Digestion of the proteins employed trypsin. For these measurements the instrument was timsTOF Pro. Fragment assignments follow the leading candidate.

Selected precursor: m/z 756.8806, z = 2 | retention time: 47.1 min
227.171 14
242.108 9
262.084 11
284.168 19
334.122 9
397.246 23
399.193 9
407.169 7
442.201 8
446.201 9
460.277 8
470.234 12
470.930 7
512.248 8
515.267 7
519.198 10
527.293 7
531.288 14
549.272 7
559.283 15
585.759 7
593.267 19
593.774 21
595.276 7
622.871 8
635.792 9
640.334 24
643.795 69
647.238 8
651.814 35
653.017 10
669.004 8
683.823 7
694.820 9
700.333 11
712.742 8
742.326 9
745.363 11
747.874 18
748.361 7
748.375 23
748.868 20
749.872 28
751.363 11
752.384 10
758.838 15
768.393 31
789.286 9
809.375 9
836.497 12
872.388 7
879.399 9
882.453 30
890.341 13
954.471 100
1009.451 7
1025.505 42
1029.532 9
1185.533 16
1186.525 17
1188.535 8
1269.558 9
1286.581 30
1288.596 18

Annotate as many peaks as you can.
y(2) (284.168), y(3) (397.246), y(5) (640.334), y(6) (768.393), y(7) (954.471), y(8) (1025.505), y(9) (1185.533), y(9)^2 (593.267), y(10) (1286.581), y(10)^2 (643.795), y(11)^2 (700.333), b(2) (227.171), b(5) (559.283), b(6) (745.363), b(11)^2 (683.823), y(6)-NH3 (751.363), y(10)-NH3 (1269.558), b(4)-H2O (470.234), a(5) (531.288), p-H2O^2 (747.874), p-NH3^2 (748.361), int(TC(+57.02)) (262.084), int(ITC(+57.02)A) (446.201), int(TC(+57.02)AW) (519.198), p-H2O^2 13C (748.375)

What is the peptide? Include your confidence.
LITC(+57.02)AWQNEIHK
Chance of being right: 0.99

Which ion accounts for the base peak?
m/z 954.471 is y(7): the last 7 residues (WQNEIHK), charge 1+.

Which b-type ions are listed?
b2, b5, b6 and b11.

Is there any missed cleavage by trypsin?
None were missed.

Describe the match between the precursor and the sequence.
A theoretical m/z of 756.8850 puts the error at -5.8 ppm.